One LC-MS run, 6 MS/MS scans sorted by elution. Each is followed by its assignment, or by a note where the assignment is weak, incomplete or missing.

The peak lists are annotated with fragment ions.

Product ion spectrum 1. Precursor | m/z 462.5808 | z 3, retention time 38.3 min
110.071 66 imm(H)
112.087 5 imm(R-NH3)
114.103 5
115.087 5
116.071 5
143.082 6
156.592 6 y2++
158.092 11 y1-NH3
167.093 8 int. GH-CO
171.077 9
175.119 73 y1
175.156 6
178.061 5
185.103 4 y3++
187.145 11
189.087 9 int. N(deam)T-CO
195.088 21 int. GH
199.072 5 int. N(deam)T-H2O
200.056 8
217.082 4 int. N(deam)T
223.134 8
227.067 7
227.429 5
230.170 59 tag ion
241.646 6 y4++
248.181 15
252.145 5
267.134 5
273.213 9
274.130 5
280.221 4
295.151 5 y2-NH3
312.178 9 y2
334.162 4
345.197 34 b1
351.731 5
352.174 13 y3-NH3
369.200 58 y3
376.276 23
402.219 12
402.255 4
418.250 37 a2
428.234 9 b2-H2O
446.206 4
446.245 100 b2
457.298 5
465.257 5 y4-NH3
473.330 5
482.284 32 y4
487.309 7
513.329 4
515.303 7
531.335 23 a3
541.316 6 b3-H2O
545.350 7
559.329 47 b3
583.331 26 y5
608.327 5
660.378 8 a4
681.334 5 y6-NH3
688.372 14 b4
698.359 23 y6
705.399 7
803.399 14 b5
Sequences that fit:
1. (tmt)-DTLEN(deam)TIGHR | very high
PTMs: a TMT 6/10/11-plex tag on the N-terminus and deamidation on N5
Theoretical neutral mass: 1384.7149 Da
Intensity explained: 77%
Taxon: Homo sapiens
Residues the ladder does not order: none

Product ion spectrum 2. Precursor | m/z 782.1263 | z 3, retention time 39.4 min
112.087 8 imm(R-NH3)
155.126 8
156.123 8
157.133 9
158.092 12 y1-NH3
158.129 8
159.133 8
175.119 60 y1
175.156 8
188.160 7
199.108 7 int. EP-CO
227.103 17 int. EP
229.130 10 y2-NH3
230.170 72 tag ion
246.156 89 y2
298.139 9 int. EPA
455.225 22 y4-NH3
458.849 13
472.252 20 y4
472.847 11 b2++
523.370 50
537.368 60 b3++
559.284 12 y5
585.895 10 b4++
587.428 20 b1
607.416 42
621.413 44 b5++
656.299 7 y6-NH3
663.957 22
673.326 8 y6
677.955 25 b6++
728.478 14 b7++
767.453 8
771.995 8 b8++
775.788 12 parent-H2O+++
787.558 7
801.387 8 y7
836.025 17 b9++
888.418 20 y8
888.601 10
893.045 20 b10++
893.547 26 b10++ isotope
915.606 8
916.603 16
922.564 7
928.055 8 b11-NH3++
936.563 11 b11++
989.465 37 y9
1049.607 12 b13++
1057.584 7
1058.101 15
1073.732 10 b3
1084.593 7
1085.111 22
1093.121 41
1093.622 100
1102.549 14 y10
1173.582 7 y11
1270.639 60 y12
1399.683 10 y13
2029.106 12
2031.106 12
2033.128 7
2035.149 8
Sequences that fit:
1. (tmt)-K(tmt)K(tmt)EPAITSQNSPEAR at M+1 | very high
PTMs: a TMT 6/10/11-plex tag on the N-terminus, a TMT 6/10/11-plex tag on K1 and a TMT 6/10/11-plex tag on K2
Theoretical neutral mass: 2342.3526 Da
Intensity explained: 63%
Taxon: Homo sapiens
Residues the ladder does not order: P12-E13

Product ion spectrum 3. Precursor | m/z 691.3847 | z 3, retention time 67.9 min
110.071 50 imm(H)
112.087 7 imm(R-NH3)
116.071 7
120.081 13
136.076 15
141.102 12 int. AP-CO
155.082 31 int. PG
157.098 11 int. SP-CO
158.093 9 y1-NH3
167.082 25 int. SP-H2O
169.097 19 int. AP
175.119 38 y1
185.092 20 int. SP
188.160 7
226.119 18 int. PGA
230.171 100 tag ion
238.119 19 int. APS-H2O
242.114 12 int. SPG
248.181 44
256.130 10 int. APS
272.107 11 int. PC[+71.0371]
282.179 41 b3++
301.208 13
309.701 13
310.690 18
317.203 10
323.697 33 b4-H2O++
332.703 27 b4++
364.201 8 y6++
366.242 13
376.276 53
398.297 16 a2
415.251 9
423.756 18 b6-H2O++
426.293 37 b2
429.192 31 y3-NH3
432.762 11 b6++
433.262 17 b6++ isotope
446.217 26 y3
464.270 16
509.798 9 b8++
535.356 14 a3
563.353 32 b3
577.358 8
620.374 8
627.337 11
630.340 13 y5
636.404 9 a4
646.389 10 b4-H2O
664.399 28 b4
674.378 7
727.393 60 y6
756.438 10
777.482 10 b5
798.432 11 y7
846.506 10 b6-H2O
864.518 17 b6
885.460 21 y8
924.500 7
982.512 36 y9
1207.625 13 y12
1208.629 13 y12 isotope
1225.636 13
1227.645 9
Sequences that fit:
1. [+229.1629]-PVHTLSPGAPSAPALPC[+71.0371]R at M+1 | high
Taxon: Homo sapiens

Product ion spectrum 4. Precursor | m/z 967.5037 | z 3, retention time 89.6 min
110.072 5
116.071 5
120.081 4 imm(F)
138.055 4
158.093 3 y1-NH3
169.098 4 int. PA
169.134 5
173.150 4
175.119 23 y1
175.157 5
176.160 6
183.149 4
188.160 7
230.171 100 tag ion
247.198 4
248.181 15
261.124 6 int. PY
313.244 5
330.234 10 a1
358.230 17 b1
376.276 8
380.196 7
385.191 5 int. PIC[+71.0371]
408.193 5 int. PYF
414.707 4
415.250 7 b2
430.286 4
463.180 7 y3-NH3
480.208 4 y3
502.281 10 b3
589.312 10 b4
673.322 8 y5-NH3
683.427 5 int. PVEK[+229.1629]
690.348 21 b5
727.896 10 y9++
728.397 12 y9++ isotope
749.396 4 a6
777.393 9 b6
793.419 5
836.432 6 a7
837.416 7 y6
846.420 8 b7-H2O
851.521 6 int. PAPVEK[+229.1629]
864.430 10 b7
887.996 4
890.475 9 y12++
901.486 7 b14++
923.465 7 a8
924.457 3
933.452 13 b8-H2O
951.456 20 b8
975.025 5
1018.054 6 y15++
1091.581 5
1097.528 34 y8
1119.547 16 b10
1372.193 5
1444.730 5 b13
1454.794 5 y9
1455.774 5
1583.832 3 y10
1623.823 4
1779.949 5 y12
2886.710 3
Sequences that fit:
1. [+229.1629]-QGSSTSSSPAPVEK[+229.1629]PYFPIC[+71.0371]MR at M+2 | high
Taxon: Homo sapiens

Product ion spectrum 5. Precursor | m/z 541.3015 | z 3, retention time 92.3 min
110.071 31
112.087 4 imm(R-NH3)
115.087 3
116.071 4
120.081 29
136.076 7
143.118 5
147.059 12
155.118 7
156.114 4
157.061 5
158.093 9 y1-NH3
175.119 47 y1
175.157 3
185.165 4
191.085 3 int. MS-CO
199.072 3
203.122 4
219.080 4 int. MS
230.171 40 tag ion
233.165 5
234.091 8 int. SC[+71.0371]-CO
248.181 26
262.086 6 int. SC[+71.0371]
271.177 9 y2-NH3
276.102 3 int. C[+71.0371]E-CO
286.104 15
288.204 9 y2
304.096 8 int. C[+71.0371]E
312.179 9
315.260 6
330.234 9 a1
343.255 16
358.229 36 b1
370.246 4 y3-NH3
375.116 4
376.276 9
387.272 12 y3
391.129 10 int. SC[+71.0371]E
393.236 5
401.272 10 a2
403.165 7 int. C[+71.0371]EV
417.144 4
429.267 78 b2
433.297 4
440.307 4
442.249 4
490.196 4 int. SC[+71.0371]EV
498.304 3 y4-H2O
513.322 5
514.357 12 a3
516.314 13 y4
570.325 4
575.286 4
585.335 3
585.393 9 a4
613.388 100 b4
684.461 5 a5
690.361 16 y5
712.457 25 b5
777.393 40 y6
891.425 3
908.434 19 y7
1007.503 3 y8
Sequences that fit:
1. [+229.1629]-QALAVMSC[+71.0371]EVLR at M+2 | high
Taxon: Homo sapiens

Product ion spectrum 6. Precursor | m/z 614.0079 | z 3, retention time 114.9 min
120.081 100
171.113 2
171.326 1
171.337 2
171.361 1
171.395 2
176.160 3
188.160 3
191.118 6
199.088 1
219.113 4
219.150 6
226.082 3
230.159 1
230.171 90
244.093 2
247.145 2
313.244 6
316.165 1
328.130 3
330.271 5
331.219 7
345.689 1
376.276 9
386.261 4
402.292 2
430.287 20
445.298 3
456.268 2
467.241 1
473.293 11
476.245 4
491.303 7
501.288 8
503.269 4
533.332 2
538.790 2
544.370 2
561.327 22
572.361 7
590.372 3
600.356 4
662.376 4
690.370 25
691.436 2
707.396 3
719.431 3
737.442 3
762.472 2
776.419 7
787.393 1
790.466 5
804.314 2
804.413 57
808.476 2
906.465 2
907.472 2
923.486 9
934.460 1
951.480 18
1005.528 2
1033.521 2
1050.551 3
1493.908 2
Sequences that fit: unidentified

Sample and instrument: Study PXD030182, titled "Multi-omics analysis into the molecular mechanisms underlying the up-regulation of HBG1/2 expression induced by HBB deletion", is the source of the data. The biological material was derived from Homo sapiens. The sample: strain: HUDEP2; material: cells; mixed conditions: wild type and HBB knockout. The protease used was trypsin. The instrument in this experiment was LTQ Orbitrap; ions were fragmented by HCD.